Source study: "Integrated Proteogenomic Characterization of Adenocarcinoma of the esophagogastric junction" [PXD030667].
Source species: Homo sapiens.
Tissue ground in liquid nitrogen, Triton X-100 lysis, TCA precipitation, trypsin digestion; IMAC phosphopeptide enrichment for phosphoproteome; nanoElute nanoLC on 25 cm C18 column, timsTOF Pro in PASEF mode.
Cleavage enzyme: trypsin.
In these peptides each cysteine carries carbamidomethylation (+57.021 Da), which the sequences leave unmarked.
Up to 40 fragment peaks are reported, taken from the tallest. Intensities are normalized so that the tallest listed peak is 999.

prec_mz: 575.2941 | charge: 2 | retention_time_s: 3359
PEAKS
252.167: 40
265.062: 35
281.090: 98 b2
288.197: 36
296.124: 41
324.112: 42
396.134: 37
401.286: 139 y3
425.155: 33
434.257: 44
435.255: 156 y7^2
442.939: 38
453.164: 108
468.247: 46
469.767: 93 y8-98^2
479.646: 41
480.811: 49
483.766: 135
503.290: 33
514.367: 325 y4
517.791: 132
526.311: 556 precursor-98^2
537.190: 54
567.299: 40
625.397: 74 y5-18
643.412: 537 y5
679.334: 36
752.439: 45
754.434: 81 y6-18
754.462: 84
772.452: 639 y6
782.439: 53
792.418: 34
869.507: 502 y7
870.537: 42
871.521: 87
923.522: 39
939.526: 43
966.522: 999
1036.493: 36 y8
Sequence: LS(ph)PEELLLR
How sure: firm
Alternative assignments: -
PTMs: phosphorylation on S2 | Elemental formula: C48H85N12O18P | Theoretical neutral mass: 1148.5842 Da | Mass error: -9.2 ppm | Bonds covered: 6 of 8 | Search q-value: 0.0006 | Residues whose order the peaks leave open: L7-R9